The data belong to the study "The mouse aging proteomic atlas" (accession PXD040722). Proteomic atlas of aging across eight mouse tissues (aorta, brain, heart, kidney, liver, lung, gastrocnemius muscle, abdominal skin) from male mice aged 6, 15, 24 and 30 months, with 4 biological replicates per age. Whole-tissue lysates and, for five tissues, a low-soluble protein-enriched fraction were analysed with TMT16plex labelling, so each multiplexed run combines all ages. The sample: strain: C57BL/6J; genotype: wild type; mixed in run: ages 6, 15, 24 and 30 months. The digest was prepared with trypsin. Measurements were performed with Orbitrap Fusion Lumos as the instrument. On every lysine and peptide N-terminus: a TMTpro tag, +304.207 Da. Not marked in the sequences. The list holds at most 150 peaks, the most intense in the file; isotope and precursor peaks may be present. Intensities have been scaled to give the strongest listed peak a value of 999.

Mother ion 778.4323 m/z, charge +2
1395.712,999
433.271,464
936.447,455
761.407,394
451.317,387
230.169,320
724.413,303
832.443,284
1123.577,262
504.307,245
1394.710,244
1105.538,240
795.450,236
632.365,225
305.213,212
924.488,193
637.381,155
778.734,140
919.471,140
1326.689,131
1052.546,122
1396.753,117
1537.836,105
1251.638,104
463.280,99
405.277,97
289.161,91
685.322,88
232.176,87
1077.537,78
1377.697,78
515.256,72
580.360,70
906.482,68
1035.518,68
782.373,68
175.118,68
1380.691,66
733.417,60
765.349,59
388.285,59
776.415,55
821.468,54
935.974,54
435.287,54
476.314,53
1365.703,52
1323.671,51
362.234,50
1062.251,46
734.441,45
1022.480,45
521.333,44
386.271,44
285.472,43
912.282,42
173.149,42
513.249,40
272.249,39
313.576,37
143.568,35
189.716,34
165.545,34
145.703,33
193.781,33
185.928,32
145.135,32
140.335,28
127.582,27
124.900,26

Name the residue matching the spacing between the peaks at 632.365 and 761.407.
It works out to 129.042, which fits glutamate (E) (residue mass 129.043).

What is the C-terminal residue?
Lysine, symbol K.

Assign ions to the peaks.
y1 +K at 451.32 | y2 +E at 580.36 | y3 +G at 637.38 | y4 +S at 724.41 | y5 +A at 795.45 | y6 +E at 924.49 | y7 +Q at 1052.55 | y8 +A at 1123.58 | b1 +Q at 433.27 | b2 +A at 504.31 | b3 +Q at 632.37 | b4 +E at 761.41 | b5 +A at 832.44 | b6 +S at 919.47 | b8 +GE at 1105.54 | y6-H2O at 906.48 | y7-NH3 at 1035.52 | a1 at 405.28 | a2 at 476.31 | a4 at 733.42 | a8 at 1077.54 | tag ion at 305.21

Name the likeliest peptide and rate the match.
QAQEASGEK, very high

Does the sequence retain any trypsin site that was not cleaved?
None were missed.